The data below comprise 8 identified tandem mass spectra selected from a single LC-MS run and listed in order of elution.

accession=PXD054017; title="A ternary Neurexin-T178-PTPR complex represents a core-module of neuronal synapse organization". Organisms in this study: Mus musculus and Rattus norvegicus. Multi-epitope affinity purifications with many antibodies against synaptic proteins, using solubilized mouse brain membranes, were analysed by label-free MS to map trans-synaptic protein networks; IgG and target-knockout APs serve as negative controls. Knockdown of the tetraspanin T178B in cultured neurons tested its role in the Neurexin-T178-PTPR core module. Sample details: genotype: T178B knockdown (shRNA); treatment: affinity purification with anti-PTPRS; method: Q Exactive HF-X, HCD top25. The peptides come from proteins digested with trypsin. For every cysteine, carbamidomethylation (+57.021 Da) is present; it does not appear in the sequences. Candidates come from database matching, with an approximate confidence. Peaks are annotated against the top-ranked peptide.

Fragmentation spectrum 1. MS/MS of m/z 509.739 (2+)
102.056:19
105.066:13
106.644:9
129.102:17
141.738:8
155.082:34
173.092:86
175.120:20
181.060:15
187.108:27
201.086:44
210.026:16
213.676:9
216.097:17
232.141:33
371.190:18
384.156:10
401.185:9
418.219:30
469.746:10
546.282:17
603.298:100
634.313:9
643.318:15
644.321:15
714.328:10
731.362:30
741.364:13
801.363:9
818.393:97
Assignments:
mz,ion
102.056,imm. E
173.092,a2
175.120,y1
201.086,b2
216.097,int(SQ)
232.141,y2
401.185,y7-NH3++
418.219,y3
546.282,y4
603.298,y5
714.328,y6-NH3
731.362,y6
801.363,y7-NH3
818.393,y7
Ranking: {"AESQGQWGR": 0.99}
PTMs: none; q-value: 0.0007; Observed mass: 1017.463 Da

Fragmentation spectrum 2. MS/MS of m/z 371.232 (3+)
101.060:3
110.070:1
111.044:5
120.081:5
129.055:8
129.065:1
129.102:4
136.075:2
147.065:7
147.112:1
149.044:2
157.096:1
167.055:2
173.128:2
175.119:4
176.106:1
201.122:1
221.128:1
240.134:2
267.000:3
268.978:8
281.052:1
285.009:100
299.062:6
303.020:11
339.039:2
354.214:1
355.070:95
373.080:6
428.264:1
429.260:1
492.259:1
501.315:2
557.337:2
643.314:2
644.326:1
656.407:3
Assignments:
mz,ion
129.102,a2
147.112,y1
157.096,b2
557.337,y5
656.407,y6
Ranking: {"VGVTVVGPQKK": 0.90}
PTMs: none; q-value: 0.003; Observed mass: 1110.674 Da

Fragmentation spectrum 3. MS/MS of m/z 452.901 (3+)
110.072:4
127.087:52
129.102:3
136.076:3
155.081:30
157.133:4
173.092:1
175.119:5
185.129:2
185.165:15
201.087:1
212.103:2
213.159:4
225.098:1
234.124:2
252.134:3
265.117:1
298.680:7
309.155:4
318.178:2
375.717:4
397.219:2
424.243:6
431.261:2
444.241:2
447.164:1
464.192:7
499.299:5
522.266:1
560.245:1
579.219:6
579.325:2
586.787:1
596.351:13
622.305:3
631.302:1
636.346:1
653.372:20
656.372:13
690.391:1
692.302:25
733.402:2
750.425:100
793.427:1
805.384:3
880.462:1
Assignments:
mz,ion
110.072,imm. H
129.102,y1-H2O
136.076,imm. Y
157.133,a2
185.129,b2
318.178,y4
397.219,y8++
431.261,y5
522.266,y10++
586.787,y11++
622.305,y12++
656.372,y7
793.427,y8
880.462,y9
Ranking: {"IAEYSHPQLGGGK": 0.90}
PTMs: none; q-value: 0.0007; Observed mass: 1355.681 Da
Further peaks fit a co-eluting peptide: GPPGPPGGLR, 2+, precursor 452.75. Ions: b2 155.081, y1 175.119, b3 252.134, b4 309.155, y5 499.299, y6 596.351, y7 653.372, y8 750.425

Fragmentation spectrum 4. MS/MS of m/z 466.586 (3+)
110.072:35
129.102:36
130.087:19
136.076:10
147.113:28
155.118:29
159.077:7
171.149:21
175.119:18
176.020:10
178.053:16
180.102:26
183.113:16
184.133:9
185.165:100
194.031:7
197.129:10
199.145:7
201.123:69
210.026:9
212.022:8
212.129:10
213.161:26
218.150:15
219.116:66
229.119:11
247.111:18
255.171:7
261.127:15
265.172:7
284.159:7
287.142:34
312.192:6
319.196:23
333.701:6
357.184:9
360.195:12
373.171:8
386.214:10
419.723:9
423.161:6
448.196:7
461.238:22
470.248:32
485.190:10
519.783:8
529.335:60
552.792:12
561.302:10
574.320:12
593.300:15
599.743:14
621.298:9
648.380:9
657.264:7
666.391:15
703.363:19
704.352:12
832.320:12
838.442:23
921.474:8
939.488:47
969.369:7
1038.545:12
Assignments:
mz,ion
110.072,imm. H
129.102,y1-H2O
130.087,y1-NH3
147.113,y1
159.077,int(TG)
185.165,a2
201.123,y2-NH3
213.161,b2
218.150,y2
219.116,int(M(+15.99)V-CO)
247.111,int(M(+15.99)V)
261.127,int(IM(+15.99))
265.172,y5++
312.192,int(PIT)
319.196,y3
333.701,y6++
360.195,b3
373.171,int(VTGD)
419.723,y8++
461.238,y9-H2O++
470.248,y9++
519.783,y10++
529.335,y5
561.302,y11-CH4SO++
593.300,y11++
648.380,y6-H2O
666.391,y6
838.442,y8
921.474,y9-H2O
939.488,y9
Ranking: {"VIM(+15.99)VTGDHPITAK": 0.99}
PTMs: oxidation on M3; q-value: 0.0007; Observed mass: 1396.736 Da

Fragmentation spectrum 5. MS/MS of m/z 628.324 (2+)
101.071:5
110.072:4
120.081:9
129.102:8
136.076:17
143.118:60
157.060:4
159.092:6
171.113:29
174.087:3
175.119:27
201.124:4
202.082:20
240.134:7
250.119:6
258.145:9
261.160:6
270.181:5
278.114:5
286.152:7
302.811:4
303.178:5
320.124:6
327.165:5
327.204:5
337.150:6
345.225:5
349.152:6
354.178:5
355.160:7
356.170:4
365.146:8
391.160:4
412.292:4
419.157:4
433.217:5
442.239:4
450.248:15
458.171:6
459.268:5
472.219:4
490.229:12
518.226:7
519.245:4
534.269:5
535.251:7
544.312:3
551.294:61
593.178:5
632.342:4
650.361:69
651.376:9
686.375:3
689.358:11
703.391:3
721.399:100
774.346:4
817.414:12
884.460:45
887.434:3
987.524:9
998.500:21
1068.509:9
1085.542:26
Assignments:
mz,ion
101.071,imm. Q
120.081,imm. F
136.076,imm. Y
143.118,a2
171.113,b2
174.087,int(SN-CO)
175.119,y1
201.124,int(LS)
202.082,int(SN)
240.134,b3-H2O
250.119,int(NY-CO)
258.145,b3
278.114,int(NY)
286.152,y2-NH3
303.178,y2
349.152,int(NYA)
354.178,b4-H2O
355.160,b4-NH3
365.146,int(SNY)
433.217,y3-NH3
450.248,y3
518.226,b5-NH3
534.269,y4-NH3
535.251,b5
551.294,y4
650.361,y5
703.391,y6-H2O
721.399,y6
884.460,y7
998.500,y8
1068.509,y9-NH3
1085.542,y9
Ranking: {"GLSNYAVTFQR": 0.99}
PTMs: none; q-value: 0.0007; Observed mass: 1254.633 Da

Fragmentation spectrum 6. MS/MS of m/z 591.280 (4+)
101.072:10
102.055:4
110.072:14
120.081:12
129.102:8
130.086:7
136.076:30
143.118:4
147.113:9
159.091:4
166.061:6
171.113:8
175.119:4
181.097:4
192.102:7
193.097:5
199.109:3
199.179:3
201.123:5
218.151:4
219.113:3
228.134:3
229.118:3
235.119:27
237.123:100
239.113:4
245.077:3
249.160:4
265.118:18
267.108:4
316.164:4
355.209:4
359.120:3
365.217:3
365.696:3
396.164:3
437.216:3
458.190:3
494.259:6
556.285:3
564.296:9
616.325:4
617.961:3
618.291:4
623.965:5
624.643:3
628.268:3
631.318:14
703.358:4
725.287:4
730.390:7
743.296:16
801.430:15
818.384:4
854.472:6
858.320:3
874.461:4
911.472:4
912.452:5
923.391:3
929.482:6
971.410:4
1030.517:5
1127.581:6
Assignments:
mz,ion
101.072,imm. Q
102.055,imm. E
110.072,imm. H
120.081,imm. F
129.102,y1-H2O
130.086,y1-NH3
136.076,imm. Y
143.118,int(AV-CO)
147.113,y1
171.113,int(AV)
181.097,int(PT-H2O)
199.109,int(PT)
201.123,y2-NH3
218.151,y2
219.113,int(FA)
229.118,int(ID)
235.119,int(PH)
237.123,a2
239.113,int(HT)
245.077,int(ED)
265.118,b2
267.108,int(HE)
316.164,y5++
365.217,y3
365.696,y6++
437.216,int(AVHE)
494.259,y4
564.296,y10++
623.965,y16+++
628.268,int(PHTYE)
631.318,y5
730.390,y6
743.296,int(PHTYED)
801.430,y7
818.384,y14++
911.472,y8-H2O
912.452,y8-NH3
929.482,y8
1127.581,y10
Ranking: {"TYIDPHTYEDPTQAVHEFAK": 0.99}
PTMs: none; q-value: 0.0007; Observed mass: 2361.091 Da

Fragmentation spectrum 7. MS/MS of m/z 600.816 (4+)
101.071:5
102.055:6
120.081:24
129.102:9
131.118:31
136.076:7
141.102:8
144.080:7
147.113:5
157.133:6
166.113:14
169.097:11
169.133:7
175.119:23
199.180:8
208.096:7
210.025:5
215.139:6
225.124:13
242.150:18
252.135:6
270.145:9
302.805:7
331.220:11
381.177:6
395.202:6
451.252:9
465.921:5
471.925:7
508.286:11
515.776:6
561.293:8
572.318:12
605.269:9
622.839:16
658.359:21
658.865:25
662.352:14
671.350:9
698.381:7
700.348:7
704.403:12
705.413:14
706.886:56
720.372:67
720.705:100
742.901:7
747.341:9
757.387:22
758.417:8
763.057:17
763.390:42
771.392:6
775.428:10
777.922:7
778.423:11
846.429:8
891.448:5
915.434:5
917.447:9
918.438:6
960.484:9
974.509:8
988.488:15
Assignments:
mz,ion
101.071,imm. Q
102.055,imm. E
120.081,imm. F
141.102,int(AP-CO)
166.113,y2++
169.097,int(AP)
175.119,y1
215.139,int(TL)
225.124,b2-NH3
242.150,b2
252.135,int(PAT-H2O)
270.145,int(PAT)
331.220,y2
451.252,y7++
515.776,y8++
572.318,y9++
622.839,y10++
658.359,y11++
658.865,y11++ iso1
671.350,y18+++
700.348,y5-NH3
706.886,y12++
720.372,y19+++
720.705,y19+++ iso1
763.057,y20+++
763.390,y20+++ iso1
771.392,y6-NH3
777.922,y14++
778.423,y14++ iso1
891.448,y16-NH3++
917.447,b8
960.484,a9
988.488,b9
Ranking: {"LQFGREDAAPATLELAAWERR": 0.99}
PTMs: none; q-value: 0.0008; Observed mass: 2399.235 Da

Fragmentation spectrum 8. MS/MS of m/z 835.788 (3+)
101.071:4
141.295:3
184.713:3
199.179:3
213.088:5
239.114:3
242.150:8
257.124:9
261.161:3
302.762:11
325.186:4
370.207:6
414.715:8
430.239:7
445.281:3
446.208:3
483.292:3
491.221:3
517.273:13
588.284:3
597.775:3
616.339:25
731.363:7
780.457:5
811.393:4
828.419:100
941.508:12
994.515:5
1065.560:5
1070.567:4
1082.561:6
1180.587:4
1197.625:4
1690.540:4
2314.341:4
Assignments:
mz,ion
101.071,imm. Q
213.088,int(PD)
239.114,b3-H2O
242.150,int(LQ)
257.124,b3
261.161,int(FL)
370.207,int(LQQ)
414.715,y8++
430.239,y4
445.281,int(LFIA)
483.292,int(LLQQ)
491.221,b5
517.273,y5
616.339,y6
731.363,y7
811.393,y8-NH3
828.419,y8
941.508,y9
994.515,b9-NH3
1082.561,b10
1180.587,y11-NH3
1197.625,y11
Ranking: {"AANSFFLFIALLQQIPDVSPTGR": 0.90}
PTMs: none; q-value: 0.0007; Observed mass: 2504.342 Da